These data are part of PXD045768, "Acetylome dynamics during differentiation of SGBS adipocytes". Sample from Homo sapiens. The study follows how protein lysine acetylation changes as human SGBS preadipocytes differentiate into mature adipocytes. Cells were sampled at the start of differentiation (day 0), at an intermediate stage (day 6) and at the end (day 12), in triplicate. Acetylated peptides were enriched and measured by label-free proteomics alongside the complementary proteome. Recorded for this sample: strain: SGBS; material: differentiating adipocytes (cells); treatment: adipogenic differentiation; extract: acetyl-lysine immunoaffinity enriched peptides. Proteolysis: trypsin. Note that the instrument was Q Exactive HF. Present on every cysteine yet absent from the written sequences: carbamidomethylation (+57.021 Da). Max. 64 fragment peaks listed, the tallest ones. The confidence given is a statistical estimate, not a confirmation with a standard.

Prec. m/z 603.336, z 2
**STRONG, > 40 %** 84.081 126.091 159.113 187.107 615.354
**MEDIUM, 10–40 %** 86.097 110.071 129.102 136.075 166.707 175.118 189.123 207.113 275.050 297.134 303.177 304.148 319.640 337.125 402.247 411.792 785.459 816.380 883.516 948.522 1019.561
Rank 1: SVAYK[+42.0106]NVVGAR (near certain)
Modified residues: acetylation on K5 | Elemental formula: C53H88N16O16 | Calculated mass: 1204.6564 Da | Share of listed intensity explained: 58% | Backbone bonds with an ion: 7 of 10 | Neutral mass: 1204.657 Da | Residues whose order the peaks leave open: S1-V2, N6-V7, G9-A10
Peak identities: 126.091 = imm(K(ac)-NH3); 136.075 = imm(Y); 159.113 = a2+; 175.118 = y1+; 187.107 = b2+; 303.177 = y3+; 402.247 = y4+; 615.354 = y6+; 785.459 = y7+; 948.522 = y8+; 1019.561 = y9+